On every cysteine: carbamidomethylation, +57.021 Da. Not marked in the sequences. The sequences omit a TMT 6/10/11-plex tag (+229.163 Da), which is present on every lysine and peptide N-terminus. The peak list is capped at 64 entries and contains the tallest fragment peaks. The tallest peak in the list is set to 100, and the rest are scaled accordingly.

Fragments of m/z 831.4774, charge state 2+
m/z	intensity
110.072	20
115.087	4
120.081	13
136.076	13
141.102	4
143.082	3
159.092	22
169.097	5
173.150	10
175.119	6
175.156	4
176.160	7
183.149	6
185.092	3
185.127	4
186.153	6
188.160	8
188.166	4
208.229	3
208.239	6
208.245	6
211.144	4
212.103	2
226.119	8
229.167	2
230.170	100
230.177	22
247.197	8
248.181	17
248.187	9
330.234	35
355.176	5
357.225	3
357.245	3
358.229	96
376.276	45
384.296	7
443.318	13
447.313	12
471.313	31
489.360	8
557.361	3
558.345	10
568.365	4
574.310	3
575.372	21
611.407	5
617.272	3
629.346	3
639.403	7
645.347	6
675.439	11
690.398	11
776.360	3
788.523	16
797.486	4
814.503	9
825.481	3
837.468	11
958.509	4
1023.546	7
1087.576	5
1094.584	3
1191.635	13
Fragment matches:
120.081  immonium F
141.102  int PA-CO
159.092  immonium W
169.097  int PA
183.149  int LP-CO
211.144  int LP
230.170  tag ion
330.234  a1+
355.176  int PAW
358.229  b1+
376.276  y1+
443.318  a2+
447.313  y2+
471.313  b2+
557.361  y3-H2O+
558.345  y3-NH3+
568.365  b3+
575.372  y3+
611.407  a4+
617.272  int PAWFD
639.403  b4+
690.398  y4+
797.486  a5+
825.481  b5+
837.468  y5+
1023.546  y6+
1087.576  b7+
1094.584  y7+
1191.635  y8+
Leading candidate: QLPAWFDQAK
How sure: 0.99
Mods: only the fixed ones; Monoisotopic mass: 1660.9343 Da; Explained intensity: 67%; Cleavages seen: 9 of 9

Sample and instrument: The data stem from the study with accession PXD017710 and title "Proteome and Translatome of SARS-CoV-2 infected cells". Material from Homo sapiens was analysed. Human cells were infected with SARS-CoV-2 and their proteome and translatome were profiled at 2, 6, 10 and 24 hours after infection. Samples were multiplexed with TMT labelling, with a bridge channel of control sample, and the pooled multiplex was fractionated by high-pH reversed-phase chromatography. Recorded for this sample: run type: fraction series; material: cells; fraction: 6. Enzyme used for proteolysis: trypsin. Fragmentation was carried out by HCD, with Q Exactive HF as the instrument.